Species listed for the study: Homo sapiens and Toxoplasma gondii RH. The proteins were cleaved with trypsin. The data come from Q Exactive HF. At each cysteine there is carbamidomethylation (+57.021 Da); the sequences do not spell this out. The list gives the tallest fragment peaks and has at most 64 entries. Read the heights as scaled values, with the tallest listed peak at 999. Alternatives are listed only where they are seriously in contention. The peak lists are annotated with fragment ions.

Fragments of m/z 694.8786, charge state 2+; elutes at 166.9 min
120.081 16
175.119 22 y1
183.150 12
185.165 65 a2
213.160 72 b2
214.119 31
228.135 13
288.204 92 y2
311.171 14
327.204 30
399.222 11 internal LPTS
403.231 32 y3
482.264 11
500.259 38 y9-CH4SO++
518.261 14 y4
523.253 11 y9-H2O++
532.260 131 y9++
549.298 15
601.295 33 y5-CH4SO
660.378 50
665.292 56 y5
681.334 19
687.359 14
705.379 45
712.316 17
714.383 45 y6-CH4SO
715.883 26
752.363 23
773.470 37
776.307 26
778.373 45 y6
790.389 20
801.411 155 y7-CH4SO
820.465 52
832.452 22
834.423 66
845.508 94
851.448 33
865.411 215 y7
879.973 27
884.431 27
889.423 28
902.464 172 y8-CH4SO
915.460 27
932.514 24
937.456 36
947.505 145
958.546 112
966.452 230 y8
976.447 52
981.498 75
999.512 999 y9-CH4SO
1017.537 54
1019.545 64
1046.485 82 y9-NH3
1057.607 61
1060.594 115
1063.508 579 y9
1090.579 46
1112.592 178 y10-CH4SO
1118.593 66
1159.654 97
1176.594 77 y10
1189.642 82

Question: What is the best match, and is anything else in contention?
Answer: LVLPTSLM[Oxidation]DDLR
Match confidence: 99%

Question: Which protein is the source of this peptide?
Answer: Coatomer alpha subunit, putative (BN1205_090650, B9QK32, Toxoplasma gondii), residues 1074 to 1085.

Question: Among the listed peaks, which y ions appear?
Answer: y1, y2, y3, y4, y5, y6, y7, y8, y9 and y10.